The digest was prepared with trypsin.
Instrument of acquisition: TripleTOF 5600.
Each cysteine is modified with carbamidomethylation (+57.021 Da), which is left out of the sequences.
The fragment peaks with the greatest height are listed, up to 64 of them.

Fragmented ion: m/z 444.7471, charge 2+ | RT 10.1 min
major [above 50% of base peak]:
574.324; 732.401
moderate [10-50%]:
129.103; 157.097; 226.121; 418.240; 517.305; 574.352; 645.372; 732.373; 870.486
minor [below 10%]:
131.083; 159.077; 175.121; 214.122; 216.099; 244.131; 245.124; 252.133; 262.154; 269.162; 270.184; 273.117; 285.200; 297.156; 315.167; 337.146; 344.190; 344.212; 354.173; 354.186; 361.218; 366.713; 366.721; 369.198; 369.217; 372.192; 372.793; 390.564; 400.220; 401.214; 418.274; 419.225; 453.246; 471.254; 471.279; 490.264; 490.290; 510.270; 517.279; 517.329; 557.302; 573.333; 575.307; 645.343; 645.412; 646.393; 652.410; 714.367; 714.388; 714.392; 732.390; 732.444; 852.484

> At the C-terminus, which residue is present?
Arginine, i.e. R.

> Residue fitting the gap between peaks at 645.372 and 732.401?
Here the gap is 87.029, a match for serine (S) with its residue mass of 87.032.

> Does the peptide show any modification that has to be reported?
Negative.

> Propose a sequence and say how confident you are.
GVSAGVGVSR
Assignment confidence: 0.99
Next best: n/a

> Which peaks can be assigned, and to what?
ion	m/z
a2	129.103
SA-CO internal	131.083
b2	157.097
SA internal	159.077
y1	175.121
SAG internal	216.099
b3-H2O	226.121
b3	244.131
y2-NH3	245.124
y2	262.154
b4-H2O	297.156
b4	315.167
y3-NH3	344.190
b5-H2O	354.173
y3	361.218
b5	372.192
y4-NH3	401.214
y4	418.240
b6-H2O	453.246
b6	471.254
b7-H2O	510.270
y5	517.305
y6-NH3	557.302
y6	574.324
y7	645.372
b9	714.388
y8	732.401

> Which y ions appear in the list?
y1, y2, y3, y4, y5, y6, y7 and y8.

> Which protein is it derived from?
Reelin (C7M84_024265, A0A3R7QLE3), residues 1598 to 1607.